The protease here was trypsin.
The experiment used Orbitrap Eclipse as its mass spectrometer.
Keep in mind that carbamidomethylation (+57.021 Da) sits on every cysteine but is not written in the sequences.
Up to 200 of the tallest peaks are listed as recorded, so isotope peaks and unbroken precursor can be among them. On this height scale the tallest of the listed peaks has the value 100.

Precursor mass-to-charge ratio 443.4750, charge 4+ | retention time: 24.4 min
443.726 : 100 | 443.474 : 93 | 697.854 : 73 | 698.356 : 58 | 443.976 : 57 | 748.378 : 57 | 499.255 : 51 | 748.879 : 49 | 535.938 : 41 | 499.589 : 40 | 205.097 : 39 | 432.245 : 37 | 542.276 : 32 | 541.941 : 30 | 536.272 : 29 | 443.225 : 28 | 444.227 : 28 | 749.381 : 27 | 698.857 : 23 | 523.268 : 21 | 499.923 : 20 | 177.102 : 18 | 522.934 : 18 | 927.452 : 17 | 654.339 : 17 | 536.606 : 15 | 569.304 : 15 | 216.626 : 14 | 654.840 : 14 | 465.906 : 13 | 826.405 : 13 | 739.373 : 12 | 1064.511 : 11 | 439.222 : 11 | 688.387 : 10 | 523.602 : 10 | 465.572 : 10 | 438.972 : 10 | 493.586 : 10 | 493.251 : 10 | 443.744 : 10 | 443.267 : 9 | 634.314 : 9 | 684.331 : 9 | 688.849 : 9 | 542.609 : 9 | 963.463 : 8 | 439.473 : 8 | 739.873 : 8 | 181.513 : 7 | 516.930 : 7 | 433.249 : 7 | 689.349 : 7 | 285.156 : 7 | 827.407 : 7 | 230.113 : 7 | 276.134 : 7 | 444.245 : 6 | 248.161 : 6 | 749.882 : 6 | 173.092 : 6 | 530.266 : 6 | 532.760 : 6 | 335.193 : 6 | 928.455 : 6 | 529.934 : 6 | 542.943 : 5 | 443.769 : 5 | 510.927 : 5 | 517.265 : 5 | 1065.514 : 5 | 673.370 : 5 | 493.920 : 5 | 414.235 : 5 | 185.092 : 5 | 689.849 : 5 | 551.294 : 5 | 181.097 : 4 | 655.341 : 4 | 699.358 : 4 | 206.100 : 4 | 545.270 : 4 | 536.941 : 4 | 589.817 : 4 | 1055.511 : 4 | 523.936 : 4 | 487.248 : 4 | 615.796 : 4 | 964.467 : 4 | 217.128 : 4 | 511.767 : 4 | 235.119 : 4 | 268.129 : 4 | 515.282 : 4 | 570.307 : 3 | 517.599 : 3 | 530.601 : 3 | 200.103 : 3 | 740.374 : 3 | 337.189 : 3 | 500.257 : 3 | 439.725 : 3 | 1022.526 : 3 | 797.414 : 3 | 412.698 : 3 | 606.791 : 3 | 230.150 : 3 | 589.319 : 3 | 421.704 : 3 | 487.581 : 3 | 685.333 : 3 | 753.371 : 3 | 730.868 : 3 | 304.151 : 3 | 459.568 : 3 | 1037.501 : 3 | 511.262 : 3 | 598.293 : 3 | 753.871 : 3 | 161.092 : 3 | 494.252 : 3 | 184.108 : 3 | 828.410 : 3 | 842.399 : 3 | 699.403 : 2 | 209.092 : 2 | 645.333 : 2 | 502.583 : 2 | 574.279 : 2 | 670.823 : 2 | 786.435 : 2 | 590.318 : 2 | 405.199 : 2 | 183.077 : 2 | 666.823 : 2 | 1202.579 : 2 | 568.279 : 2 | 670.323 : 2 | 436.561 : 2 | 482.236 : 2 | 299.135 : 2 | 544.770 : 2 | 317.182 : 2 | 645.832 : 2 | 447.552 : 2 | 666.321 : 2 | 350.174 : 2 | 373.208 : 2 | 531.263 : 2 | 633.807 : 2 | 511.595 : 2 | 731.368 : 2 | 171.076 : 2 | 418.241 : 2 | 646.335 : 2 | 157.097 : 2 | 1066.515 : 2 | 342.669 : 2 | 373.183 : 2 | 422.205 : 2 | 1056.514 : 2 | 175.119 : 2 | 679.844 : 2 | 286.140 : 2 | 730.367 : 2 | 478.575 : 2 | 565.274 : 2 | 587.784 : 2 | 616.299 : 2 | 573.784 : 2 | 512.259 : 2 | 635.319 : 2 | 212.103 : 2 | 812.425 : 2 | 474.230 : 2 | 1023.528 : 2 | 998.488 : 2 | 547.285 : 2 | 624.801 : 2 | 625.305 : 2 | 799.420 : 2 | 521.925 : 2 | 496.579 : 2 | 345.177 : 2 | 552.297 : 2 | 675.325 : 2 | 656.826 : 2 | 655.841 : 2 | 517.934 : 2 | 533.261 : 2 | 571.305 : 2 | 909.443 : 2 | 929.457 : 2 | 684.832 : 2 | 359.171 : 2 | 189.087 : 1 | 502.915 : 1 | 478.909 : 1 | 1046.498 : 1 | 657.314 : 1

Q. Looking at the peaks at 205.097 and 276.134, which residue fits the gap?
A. The gap equals 71.037 and corresponds to alanine (A), which has a residue mass of 71.037.

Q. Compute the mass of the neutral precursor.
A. 1769.871 Da. Working: subtract the proton mass 1.00728 from the m/z, then multiply by 4.

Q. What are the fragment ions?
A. 248.161 y2 +TK, 335.193 y3 +S, 432.245 y4 +P, 216.626 y4^2, 569.304 y5 +H, 285.156 y5^2, 684.331 y6 +D, 342.669 y6^2, 797.414 y7 +I, 1022.526 y9 +PQ, 511.767 y9^2, 589.817 y10^2 +R, 654.339 y11^2 +E, 436.561 y11^3, 697.854 y12^2 +S, 465.572 y12^3, 748.378 y13^2 +T, 499.255 y13^3, 522.934 y14^3 +A, 541.941 y15^3 +G, 205.097 b2 +FG, 276.134 b3 +A, 1202.579 b11, 670.323 b12^2 +H, 230.150 y2-H2O, 317.182 y3-H2O, 414.235 y4-H2O, 551.294 y5-H2O, 666.321 y6-H2O, 645.333 y11-H2O^2, 688.849 y12-H2O^2, 739.373 y13-H2O^2, 359.171 b4-H2O, 177.102 a2, 438.972 precursor-H2O^4, 439.222 precursor-NH3^4, 443.474 precursor^4, 157.097 int(PS-CO), 161.092 int(TS-CO), 171.076 int(TS-H2O), 173.092 int(AT), 185.092 int(PS), 189.087 int(TS), 212.103 int(GAT-H2O), 230.113 int(GAT), 235.119 int(HP), 268.129 int(PST-H2O), 286.140 int(PST), 373.183 int(SER), 474.230 int(TSER), 511.262 int(ERPQ), 206.100 b2 iso1, 217.128 y4^2 iso1, 433.249 y4 iso1, 439.473 precursor-NH3^4 iso1, 439.725 precursor-NH3^4 iso2, 443.726 precursor^4 iso1, 443.976 precursor^4 iso2, 444.227 precursor^4 iso3, 465.906 y12^3 iso1, 499.589 y13^3 iso1, 499.923 y13^3 iso2, 500.257 y13^3 iso3, 523.268 y14^3 iso1, 523.602 y14^3 iso2, 523.936 y14^3 iso3, 542.276 y15^3 iso1, 542.609 y15^3 iso2, 542.943 y15^3 iso3, 552.297 y5-H2O iso1, 570.307 y5 iso1, 571.305 y5 iso2, 590.318 y10^2 iso1, 645.832 y11-H2O^2 iso1, 646.335 y11-H2O^2 iso2, 654.840 y11^2 iso1, 655.341 y11^2 iso2, 655.841 y11^2 iso3, 670.823 b12^2 iso1, 685.333 y6 iso1, 689.349 y12-H2O^2 iso1, 689.849 y12-H2O^2 iso2, 698.356 y12^2 iso1, 698.857 y12^2 iso2, 699.358 y12^2 iso3, 739.873 y13-H2O^2 iso1, 740.374 y13-H2O^2 iso2, 748.879 y13^2 iso1, 749.381 y13^2 iso2, 749.882 y13^2 iso3, 1023.528 y9 iso1

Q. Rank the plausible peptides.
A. FGATSERPQIDHPSTK
Estimated probability: 99%

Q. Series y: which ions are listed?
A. y2, y3, y4, y5, y6, y7, y9, y10, y11, y12, y13, y14 and y15.

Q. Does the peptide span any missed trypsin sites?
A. None present.

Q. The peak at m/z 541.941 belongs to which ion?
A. The signal at m/z 541.941 is annotated y15^3: the last 15 residues (GATSERPQIDHPSTK), charge 3+.

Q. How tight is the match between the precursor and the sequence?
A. The error is +0.7 ppm, given a calculated m/z of 443.4747.